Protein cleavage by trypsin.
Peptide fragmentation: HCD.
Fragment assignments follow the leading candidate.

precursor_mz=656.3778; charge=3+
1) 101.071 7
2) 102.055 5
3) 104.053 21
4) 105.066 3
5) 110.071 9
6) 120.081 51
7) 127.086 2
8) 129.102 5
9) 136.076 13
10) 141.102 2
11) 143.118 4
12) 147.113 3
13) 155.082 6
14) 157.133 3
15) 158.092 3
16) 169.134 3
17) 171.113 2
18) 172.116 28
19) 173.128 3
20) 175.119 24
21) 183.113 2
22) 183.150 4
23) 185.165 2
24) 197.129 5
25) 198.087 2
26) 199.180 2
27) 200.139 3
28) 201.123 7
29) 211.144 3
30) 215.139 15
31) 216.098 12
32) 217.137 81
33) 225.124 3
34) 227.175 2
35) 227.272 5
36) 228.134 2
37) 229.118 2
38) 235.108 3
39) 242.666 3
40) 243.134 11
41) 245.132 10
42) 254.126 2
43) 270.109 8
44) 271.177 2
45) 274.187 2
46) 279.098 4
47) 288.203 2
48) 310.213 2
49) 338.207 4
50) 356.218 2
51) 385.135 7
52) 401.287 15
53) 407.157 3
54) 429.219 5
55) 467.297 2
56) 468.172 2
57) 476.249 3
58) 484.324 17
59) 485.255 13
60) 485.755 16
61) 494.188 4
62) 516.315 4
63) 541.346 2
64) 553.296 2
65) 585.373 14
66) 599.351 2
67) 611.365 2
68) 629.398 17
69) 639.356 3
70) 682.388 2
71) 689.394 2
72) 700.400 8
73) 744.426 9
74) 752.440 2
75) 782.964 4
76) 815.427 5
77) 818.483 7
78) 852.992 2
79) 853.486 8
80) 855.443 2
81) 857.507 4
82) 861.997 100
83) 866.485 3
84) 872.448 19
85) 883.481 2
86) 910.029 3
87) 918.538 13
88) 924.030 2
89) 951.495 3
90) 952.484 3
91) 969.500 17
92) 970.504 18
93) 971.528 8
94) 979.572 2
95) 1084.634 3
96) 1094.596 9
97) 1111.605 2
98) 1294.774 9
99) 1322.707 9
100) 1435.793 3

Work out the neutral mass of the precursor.
1966.112 Da; that is (m/z − 1.00728) times 3.

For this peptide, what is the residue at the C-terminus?
R = arginine.

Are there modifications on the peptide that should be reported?
No, there is none to report.

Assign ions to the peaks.
y1 = 175.119 | y2 = 288.203 | y3 = 401.287 | y4 = 516.315 | y5 = 629.398 | y6 = 744.426 | y7 = 857.507 | y9 = 1084.634 | y11 = 1294.774 | y13^2 = 782.964 | y14^2 = 818.483 | y15^2 = 861.997 | y16^2 = 918.538 | b2 = 245.132 | b8 = 883.481 | y1-17 = 158.092 | y2-17 = 271.177 | y15-18^2 = 852.992 | y15-17^2 = 853.486 | y16-17^2 = 910.029 | a2 = 217.137 | int(IS-28) = 173.128 | int(IS-18) = 183.113 | int(PI-28) = 183.150 | int(II-28) = 199.180 | int(IN-28) = 200.139 | int(IS) = 201.123 | int(PI) = 211.144 | int(II) = 227.175 | int(IN) = 228.134 | int(LD) = 229.118 | int(SANR) = 429.219 | immonium M = 104.053

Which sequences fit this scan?
MISANRPIINLDLDLLR (confident, 99%)
Looks chimeric with: ELLSQYDFPGDDTPIVR, 3+, precursor 655.66. Ions: b2 = 243.134 | y2 = 274.187 | b3 = 356.218 | y4 = 484.324 | y5 = 585.373 | y6 = 700.400 | y7 = 815.427 | y8 = 872.448 | y9 = 969.500